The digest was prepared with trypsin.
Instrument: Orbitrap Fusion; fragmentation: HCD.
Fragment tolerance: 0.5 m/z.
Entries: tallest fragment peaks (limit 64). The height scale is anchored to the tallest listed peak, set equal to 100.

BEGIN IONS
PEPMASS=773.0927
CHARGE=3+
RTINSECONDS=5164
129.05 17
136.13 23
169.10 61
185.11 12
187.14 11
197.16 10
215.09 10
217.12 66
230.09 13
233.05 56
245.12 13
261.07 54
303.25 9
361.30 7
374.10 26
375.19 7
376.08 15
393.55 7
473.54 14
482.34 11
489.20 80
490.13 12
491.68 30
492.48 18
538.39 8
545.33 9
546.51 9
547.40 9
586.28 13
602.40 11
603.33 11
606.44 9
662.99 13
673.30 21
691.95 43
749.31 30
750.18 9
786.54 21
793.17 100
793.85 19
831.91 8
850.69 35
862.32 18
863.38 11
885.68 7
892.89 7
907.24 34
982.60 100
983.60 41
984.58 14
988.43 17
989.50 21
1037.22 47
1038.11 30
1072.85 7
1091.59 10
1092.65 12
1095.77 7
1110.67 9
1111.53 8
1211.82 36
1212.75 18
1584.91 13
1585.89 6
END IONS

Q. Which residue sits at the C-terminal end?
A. K, lysine.

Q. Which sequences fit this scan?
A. LMPYLDPYITQPVIQIERK, probability 99%

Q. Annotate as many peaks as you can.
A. y2 at 303.25 | y4 at 545.33 | y5 at 673.30 | y6 at 786.54 | y7 at 885.68 | y8 at 982.60 | y9 at 1110.67 | y10 at 1211.82 | y10^2 at 606.44 | y11^2 at 662.99 | y13 at 1584.91 | y13^2 at 793.17 | y14^2 at 850.69 | y15^2 at 907.24 | y16^2 at 988.43 | y17^2 at 1037.22 | y17^3 at 691.95 | b2 at 245.12 | y1-H2O at 129.05 | y9-H2O at 1092.65 | a2 at 217.12 | Y immonium at 136.13 | y8 13C at 983.60 | y10 13C at 1212.75 | y13 13C at 1585.89

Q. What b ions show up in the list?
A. b2.

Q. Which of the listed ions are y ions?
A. y2, y4, y5, y6, y7, y8, y9, y10, y11, y13, y14, y15, y16 and y17.

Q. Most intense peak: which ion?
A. What appears at m/z 982.60 is y8, namely the last 8 residues (PVIQIERK), charge 1+.